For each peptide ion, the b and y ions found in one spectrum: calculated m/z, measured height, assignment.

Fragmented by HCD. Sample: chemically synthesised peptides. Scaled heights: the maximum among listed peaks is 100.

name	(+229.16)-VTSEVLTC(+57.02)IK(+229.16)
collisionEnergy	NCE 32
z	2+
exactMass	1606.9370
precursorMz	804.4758
     peak_mz Relative (%)          ion
     329.239        100.0           b1
     376.276         68.0           y1
     646.361         29.0           b4
     745.429         28.0           b5
     750.438         28.0           y4
     863.522         23.0           y5
     858.513         22.0           b6
     649.390         19.0           y3
     430.286         15.0           b2
     962.591         12.0           y6
     489.360         11.0           y2
     959.561         10.0           b7
    1178.665          8.0           y8
     517.318          7.0           b3
    1091.633          7.0           y7
    1119.592          5.0           b8
$$$$

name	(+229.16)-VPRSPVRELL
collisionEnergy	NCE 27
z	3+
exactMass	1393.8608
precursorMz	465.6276
     peak_mz Relative (%)          ion
     291.700        100.0         b3^2
     335.216         59.3         b4^2
     726.451         48.1           y6
     329.239         37.0           b1
     813.483         37.0           y7
     132.102         33.3           y1
     533.822         22.2         y9^2
     363.729         18.5         y6^2
     433.276         18.5         b6^2
     245.186          7.4           y2
     407.245          7.4         y7^2
     511.327          7.4         b7^2
     530.330          3.7           y4
     629.398          3.7           y5
$$$$

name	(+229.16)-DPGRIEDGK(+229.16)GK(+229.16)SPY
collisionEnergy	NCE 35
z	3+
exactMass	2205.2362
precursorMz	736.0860
     peak_mz Relative (%)          ion
     345.197        100.0           b1
     597.866         76.2         y7^2
     931.530         66.7        y13^2
     506.767         50.0         b7^2
    1012.526         19.1           b7
    1194.725         16.7           y7
     655.372         11.9           b4
     279.134          9.5           y2
     449.253          9.5         b6^2
     776.443          7.1        y10^2
     780.445          7.1           y5
     328.190          4.8         b4^2
     713.906          4.8         b9^2
     719.901          2.4         y9^2
     723.424          2.4           y4
$$$$

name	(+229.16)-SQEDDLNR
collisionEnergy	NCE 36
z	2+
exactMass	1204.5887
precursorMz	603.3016
     peak_mz Relative (%)          ion
     804.357        100.0           b5
     402.246         75.0           y3
     689.330         48.0           b4
     517.273         42.0           y4
     175.119         36.0           y1
     917.441         19.0           b6
    1031.484         17.0           b7
     317.202         13.0           b1
     574.303         13.0           b3
     445.261          7.0           b2
     632.300          7.0           y5
     289.162          4.0           y2
     761.342          4.0           y6
$$$$

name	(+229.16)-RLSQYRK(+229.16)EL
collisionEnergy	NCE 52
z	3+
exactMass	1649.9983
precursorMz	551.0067
     peak_mz Relative (%)          ion
     386.271        100.0           b1
     586.387         81.0           b3
     877.509         61.9           b5
     618.402         57.1           y3
     193.639         54.0         b1^2
    1033.610         52.4           b6
     714.446         44.4           b4
     517.309         42.8         b6^2
     132.102         34.9           y1
     357.727         28.6         b4^2
     576.832         19.0         y7^2
     633.374         14.3         y8^2
     439.258         12.7         b5^2
     293.697         11.1         b3^2
$$$$

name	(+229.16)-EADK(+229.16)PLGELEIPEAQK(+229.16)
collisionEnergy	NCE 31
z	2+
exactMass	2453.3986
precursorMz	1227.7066
     peak_mz Relative (%)          ion
     801.467        100.0           y5
     955.572         93.0        y13^2
     545.277         42.0           b3
     902.535         35.0           b4
    1653.946         26.0          b11
     376.276         21.0           y1
    1540.862         20.0          b10
    1552.878         20.0          y12
     575.371         18.0           y3
    1048.604         17.0        y15^2
     914.551         15.0           y6
    1156.677         15.0           y8
    1013.085         14.0        y14^2
     504.334         12.0           y2
     827.477         12.0        b11^2
    1298.736         12.0           b8
     770.935         11.0        b10^2
    1112.672         11.0           b6
    1342.742         11.0          y10
    1043.593          8.0           y7
     940.524          7.0        b13^2
    1910.136          6.0          y13
     359.213          5.0           b1
    1040.072          5.0        b15^2
     430.250          4.0           b2
    1169.693          4.0           b7
    1285.720          4.0           y9
    1411.820          4.0           b9
     999.588          3.0           b5
     706.414          2.0         b9^2
     976.043          2.0        b14^2
    1880.042          2.0          b13
$$$$

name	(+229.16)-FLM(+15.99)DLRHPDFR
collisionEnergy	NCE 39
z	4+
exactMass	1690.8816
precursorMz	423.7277
     peak_mz Relative (%)          ion
     322.187        100.0           y2
     267.637         44.0         y4^2
     377.239         41.0           b1
     437.214         41.0           y3
     490.323         19.0           b2
     175.119         13.0           y1
     534.267         10.0           y4
     470.759          9.0         y7^2
     314.175          7.0         y7^3
     511.289          7.0         b6^2
     528.273          3.0         y8^2
     752.385          3.0           b4
     336.167          2.0         y5^2
     414.217          2.0         y6^2
     671.326          2.0           y5
     439.224          1.0        y10^3
$$$$

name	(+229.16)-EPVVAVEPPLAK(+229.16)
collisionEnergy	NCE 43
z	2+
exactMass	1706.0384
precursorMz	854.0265
     peak_mz Relative (%)          ion
     359.213        100.0           b1
     754.502         88.0           y5
     555.334         41.0           b3
     376.276         40.0           y1
     725.440         39.0           b5
     447.313         38.0           y2
     654.402         37.0           b4
     657.450         37.0           y4
     456.266         27.0           b2
     527.329         27.0         y8^2
     626.397         13.0        y10^2
     824.508         13.0           b6
     560.397         10.0           y3
     953.551         10.0           b7
     883.545          6.0           y6
    1053.651          3.0           y8
     982.613          2.0           y7
    1050.603          1.0           b8
    1152.719          1.0           y9
    1348.840          1.0          y11
$$$$